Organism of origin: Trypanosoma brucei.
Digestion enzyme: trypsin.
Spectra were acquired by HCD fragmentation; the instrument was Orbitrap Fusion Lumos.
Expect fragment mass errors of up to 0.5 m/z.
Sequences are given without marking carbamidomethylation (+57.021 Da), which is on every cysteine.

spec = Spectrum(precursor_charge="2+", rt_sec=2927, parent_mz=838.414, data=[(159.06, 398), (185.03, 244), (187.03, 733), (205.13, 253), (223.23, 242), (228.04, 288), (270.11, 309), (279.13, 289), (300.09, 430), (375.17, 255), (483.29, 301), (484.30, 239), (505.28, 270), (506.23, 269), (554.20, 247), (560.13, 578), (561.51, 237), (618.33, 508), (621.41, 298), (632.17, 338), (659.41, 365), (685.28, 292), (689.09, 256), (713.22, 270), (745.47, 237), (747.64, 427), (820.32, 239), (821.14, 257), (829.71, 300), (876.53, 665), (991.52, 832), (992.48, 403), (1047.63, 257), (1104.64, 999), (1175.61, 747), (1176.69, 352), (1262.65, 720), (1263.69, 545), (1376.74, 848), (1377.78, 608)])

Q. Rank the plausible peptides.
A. DALNSAIDEELSRDK
Confidence in the match: 0.99
Competing matches: none close

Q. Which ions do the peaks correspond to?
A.
* 159.06 = a2
* 187.03 = b2
* 300.09 = b3
* 483.29 = b5-H2O
* 505.28 = y4
* 554.20 = b6-H2O
* 618.33 = y5
* 632.17 = y11++
* 685.28 = b7
* 689.09 = y12++
* 745.47 = y13++
* 747.64 = y6
* 829.71 = precursor-H2O++
* 876.53 = y7
* 991.52 = y8
* 992.48 = y8 iso1
* 1104.64 = y9
* 1175.61 = y10
* 1176.69 = y10 iso1
* 1262.65 = y11
* 1263.69 = y11 iso1
* 1376.74 = y12
* 1377.78 = y12 iso1

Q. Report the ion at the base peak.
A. The peak at m/z 1104.64 is the ion y9, which here means the last 9 residues (IDEELSRDK), charge 1+.

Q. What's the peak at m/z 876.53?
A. The signal at m/z 876.53 is annotated y7: the last 7 residues (EELSRDK), charge 1+.